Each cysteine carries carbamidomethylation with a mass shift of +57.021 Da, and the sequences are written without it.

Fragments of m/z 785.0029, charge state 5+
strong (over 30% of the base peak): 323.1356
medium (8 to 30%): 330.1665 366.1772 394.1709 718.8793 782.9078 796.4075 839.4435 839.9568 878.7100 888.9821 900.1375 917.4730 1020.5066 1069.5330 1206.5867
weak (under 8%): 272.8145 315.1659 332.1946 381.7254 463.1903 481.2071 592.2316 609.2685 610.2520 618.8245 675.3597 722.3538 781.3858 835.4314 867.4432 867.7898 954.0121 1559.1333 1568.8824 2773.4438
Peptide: QPNASELLFSHPPPKDEQEVLQSLYRPGSATATQGK (confidence 90%)
Modifications: none; Elemental formula: C172H270N48O57; Explained intensity: 70%; Protein match: Mitochondrial RNA binding complex 1 subunit (LtaPh_3327400, A0A640KWS6); Taxon: Leishmania tarentolae; Measured neutral mass: 3919.978 Da; Residues the ladder does not order: Q1-P12, P13-E19, Y25-R26, P27-T33, Q34-K36
Peak labels: [(323.1356, "b3-17"), (718.8793, "y14^2"), (394.1709, "b4-17"), (888.9821, "y17^2"), (917.4730, "y10"), (839.4435, "y16^2"), (782.9078, "y15^2"), (1206.5867, "b11-18"), (330.1665, "y7-17^2"), (1069.5330, "b10-18"), (835.4314, "b8-18"), (315.1659, "y3-17"), (610.2520, "b6-17"), (618.8245, "y12^2"), (867.4432, "y24^3"), (722.3538, "b7-18"), (332.1946, "y3"), (675.3597, "y13^2"), (609.2685, "b6-18"), (781.3858, "precursor-18^5"), (481.2071, "b5-17")]

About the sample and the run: The study's record names Leishmania tarentolae and Trypanosoma cruzi cruzi. For digestion, trypsin was used. Instrument | Q Exactive.